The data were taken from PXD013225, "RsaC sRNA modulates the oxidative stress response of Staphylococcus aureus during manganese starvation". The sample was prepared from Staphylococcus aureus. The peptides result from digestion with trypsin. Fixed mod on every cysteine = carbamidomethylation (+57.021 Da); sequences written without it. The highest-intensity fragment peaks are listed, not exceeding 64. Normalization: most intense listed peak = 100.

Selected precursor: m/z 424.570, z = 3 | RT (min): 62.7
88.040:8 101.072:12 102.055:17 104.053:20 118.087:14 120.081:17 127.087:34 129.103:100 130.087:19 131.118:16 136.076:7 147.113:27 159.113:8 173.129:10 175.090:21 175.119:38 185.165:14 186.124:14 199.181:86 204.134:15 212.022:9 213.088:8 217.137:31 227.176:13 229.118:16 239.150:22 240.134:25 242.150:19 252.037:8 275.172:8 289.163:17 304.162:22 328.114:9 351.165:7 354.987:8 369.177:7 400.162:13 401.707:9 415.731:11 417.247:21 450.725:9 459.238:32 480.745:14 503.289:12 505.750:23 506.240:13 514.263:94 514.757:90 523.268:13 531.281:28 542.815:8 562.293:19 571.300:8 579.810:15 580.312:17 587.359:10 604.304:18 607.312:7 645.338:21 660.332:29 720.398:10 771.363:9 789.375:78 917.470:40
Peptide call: LLQKEENLER
Posterior probability: 99%
Theoretical neutral mass: 1270.6881 Da
Intensity explained: 47%
Backbone bonds with an ion: 8 of 9
Taxon: Staphylococcus aureus
Residues whose order the peaks leave open: E6-N7
Ion assignments: 101.072 = immonium Q, 102.055 = immonium E, 175.119 = y1, 199.181 = a2, 227.176 = b2, 242.150 = int(LQ), 304.162 = y2, 417.247 = y3, 450.725 = y7-NH3 2+, 459.238 = y7 2+, 514.263 = y4-NH3, 514.757 = y8-NH3 2+, 523.268 = y8 2+, 571.300 = y9-NH3 2+, 579.810 = y9 2+, 580.312 = y9 2+ iso1, 660.332 = y5, 771.363 = y6-H2O, 789.375 = y6, 917.470 = y7